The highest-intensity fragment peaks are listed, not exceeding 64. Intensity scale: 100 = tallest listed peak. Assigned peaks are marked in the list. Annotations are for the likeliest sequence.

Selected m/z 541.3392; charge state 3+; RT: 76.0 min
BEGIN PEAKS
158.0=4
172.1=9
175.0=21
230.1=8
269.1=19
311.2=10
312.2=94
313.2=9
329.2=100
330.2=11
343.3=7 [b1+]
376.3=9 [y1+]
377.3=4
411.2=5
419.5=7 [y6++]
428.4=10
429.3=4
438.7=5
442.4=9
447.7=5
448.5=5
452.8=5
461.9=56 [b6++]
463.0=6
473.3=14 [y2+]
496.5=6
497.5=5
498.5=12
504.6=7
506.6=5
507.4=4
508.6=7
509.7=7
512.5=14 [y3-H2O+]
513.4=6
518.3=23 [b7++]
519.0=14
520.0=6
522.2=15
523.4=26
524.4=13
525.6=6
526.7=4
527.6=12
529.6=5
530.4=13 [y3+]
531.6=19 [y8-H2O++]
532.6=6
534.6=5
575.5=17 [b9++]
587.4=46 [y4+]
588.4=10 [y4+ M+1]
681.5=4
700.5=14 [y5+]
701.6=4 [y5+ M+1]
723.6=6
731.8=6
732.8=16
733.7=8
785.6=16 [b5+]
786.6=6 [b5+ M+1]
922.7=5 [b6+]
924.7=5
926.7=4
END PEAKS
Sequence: [+229.1629]-LTVLEHLGGPK[+229.1629]
Confidence: 99%
Modified residues: a TMT 6/10/11-plex tag on the N-terminus and a TMT 6/10/11-plex tag on K11
Matched intensity: 33%
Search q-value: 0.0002

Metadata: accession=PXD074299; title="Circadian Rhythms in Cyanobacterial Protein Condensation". The sample comes from Synechococcus elongatus PCC 7942 = FACHB-805. The sample: strain: PCC 7942; time: dusk; extract: insoluble pellet fraction. Proteolytic enzyme: trypsin. Instrument = Orbitrap Fusion Lumos; fragmentation = CID. Fragment masses are of low resolution, good to about 0.5 m/z.